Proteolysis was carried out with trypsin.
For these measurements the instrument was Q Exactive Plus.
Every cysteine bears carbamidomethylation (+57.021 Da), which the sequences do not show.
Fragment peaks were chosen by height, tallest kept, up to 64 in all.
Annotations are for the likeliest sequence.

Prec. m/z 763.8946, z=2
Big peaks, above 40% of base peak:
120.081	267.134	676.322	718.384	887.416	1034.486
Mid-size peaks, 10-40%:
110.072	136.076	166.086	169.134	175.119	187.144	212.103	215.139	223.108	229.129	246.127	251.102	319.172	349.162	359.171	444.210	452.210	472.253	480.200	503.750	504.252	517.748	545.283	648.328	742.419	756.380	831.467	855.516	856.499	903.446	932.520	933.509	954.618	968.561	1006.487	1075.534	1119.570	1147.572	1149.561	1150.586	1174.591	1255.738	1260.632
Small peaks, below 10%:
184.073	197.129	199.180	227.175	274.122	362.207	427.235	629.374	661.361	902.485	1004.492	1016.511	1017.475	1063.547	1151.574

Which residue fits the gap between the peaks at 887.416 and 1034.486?
A difference of 147.070 is observed; it matches phenylalanine (F), residue mass 147.068.

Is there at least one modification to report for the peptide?
No, there is none to report.

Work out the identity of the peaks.
166.086 -> y1; 267.134 -> y2; 480.200 -> b4; 676.322 -> b6; 887.416 -> b8; 444.210 -> b8^2; 1034.486 -> b9; 517.748 -> b9^2; 1147.572 -> b10; 362.207 -> y3-H2O; 932.520 -> y8-H2O; 933.509 -> y8-NH3; 452.210 -> a4; 648.328 -> a6; 1006.487 -> a9; 1119.570 -> a10; 169.134 -> internal PV-CO; 187.144 -> internal LT-CO; 197.129 -> internal PV; 199.180 -> internal LL-CO; 212.103 -> internal PN; 215.139 -> internal LT; 227.175 -> internal LL; 349.162 -> internal PNH; 359.171 -> internal PNF; 472.253 -> internal PNFL; 545.283 -> internal PNHPV; 110.072 -> immonium H; 120.081 -> immonium F

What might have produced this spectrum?
MPNHPVPNFLLTF
P(correct): 99%
Next best: none found

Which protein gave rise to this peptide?
CUB domain-containing protein (JEQ12_011725, A0A836CSK9), residues 236 to 248.